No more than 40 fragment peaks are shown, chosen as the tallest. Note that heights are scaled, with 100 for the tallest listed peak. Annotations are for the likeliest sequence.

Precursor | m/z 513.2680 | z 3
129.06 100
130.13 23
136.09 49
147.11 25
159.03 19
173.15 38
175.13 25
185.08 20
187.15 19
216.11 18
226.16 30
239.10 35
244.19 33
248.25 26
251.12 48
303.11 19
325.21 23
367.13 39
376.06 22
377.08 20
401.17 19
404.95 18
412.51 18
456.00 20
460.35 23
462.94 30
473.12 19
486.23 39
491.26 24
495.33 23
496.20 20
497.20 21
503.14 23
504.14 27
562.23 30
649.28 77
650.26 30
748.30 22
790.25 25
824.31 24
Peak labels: y1-H2O (129.06), y1 (147.11), b2 (216.11), y2 (248.25), y6^2 (325.21), b4 (401.17), a5 (486.23), y4 (491.26), b5-NH3 (497.20), y5 (562.23), y6 (649.28), y6 iso1 (650.26), y7 (748.30), b7 (790.25)
Sequence: SKANLM[+15.9949]EVSADKTK (prob. 0.99)
Mods: oxidation on M6 | Precursor error: +0.3 ppm | Matched intensity: 41% | Bonds covered: 8 of 13 | Observed mass: 1536.782 Da

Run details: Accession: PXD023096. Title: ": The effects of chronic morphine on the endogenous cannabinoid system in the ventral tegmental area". Species: Rattus norvegicus. Sample conditions: strain: Sprague Dawley; material: ventral tegmental area tissue; extract: RIPA lysate, SDS-PAGE in-gel trypsin digest. Measured on Orbitrap Fusion Lumos. The fragment scans are low resolution (about ±0.5 m/z).